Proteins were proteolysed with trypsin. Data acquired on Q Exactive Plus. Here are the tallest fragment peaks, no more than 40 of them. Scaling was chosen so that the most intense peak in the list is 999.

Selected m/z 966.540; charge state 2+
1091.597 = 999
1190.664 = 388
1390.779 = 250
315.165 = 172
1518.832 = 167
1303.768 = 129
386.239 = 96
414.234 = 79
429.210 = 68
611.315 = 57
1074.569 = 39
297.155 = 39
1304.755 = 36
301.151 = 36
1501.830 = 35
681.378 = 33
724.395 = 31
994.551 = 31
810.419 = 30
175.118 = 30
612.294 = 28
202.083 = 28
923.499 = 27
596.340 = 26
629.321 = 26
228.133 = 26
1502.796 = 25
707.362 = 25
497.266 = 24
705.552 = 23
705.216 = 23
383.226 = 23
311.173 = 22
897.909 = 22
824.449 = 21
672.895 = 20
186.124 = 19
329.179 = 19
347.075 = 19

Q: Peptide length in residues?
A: Residue count: 18.

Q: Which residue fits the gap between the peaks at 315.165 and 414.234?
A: Between the peaks lies a gap of 99.069, matching valine (V), for which the residue mass is 99.068.

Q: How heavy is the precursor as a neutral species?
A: From (m/z − 1.00728) × 2 we get 1931.065 Da.

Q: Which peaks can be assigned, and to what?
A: 175.12 = y1, 681.38 = y6, 810.42 = y7, 923.50 = y8, 994.55 = y9, 1091.60 = y10, 1190.66 = y11, 1390.78 = y13, 1518.83 = y14, 315.17 = b3, 414.23 = b4, 629.32 = b6, 1074.57 = y10-NH3, 1501.83 = y14-NH3, 297.16 = b3-H2O, 611.32 = b6-H2O, 612.29 = b6-NH3, 724.40 = b7-H2O, 824.45 = b8-NH3, 386.24 = a4, 202.08 = internal SN, 228.13 = internal VQ, 301.15 = internal SNV, 311.17 = internal QSI-H2O, 329.18 = internal QSI, 429.21 = internal SNVQ

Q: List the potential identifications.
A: ISNVQSIVPALEIANAHR
Certainty: 0.99

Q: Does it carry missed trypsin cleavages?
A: No, none.

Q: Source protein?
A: 60 kDa heat shock protein, mitochondrial (hspd1.L, A0A1L8EX90), residues 251 to 268.

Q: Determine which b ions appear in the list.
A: b3, b4 and b6.

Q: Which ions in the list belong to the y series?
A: y1, y6, y7, y8, y9, y10, y11, y13 and y14.